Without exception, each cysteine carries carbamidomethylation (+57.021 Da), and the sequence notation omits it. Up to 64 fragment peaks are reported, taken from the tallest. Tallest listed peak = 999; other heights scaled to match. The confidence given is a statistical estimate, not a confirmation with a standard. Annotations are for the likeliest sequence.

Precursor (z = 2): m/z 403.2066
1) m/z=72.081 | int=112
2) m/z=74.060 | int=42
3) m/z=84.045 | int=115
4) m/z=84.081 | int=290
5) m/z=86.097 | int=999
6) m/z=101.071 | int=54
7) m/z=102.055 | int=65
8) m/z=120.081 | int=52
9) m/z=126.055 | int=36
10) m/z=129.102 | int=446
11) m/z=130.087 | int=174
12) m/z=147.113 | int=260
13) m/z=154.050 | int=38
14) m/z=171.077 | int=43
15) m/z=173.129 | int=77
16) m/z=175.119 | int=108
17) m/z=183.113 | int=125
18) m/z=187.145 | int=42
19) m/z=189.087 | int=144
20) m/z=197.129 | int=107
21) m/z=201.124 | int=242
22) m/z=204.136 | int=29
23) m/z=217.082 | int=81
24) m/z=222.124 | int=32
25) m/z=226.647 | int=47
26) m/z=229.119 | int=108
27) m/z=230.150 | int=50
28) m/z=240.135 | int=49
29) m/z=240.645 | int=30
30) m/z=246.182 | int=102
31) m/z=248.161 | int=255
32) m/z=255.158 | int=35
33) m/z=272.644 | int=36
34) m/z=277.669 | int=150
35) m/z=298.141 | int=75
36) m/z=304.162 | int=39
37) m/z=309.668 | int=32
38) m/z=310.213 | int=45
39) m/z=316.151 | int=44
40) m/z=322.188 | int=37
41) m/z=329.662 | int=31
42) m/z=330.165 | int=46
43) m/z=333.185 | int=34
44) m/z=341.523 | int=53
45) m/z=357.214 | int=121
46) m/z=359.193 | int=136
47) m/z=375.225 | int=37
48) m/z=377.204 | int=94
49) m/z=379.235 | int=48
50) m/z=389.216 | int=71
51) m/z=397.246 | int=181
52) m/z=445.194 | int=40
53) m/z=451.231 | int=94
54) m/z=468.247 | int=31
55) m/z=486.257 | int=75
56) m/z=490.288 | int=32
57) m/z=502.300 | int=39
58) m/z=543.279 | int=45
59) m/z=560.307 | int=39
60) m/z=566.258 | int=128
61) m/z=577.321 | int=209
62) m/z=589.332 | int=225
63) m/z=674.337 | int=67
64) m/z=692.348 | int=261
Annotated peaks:
175.119: y1 +R
389.216: y3 +N(+0.98)V
201.124: b2 +SI
330.165: b3 +E
183.113: b2-18
173.129: a2
445.194: internal IESN(+0.98)
72.081: V immonium
84.045: E-18 immonium
86.097: L/I immonium
102.055: E immonium
Proposed peptide: SIESN(+0.98)VR
Confidence in the match: 98%
Other candidates: none
Chemical formula: C32H56N10O14
Theoretical neutral mass: 804.3977 Da
Error: +1.1 ppm
Share of listed intensity explained: 29%
Bond coverage: 4 of 6
Measured neutral mass: 804.399 Da
Order taken from the database: S1-I2, N5-V6

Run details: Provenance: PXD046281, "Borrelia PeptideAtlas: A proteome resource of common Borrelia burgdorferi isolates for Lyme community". Source organism: Borreliella burgdorferi. Sample conditions: run type: fraction series; strain: B31-5A4; extract: total proteome, high pH reversed-phase fractionation; fraction: fraction 4.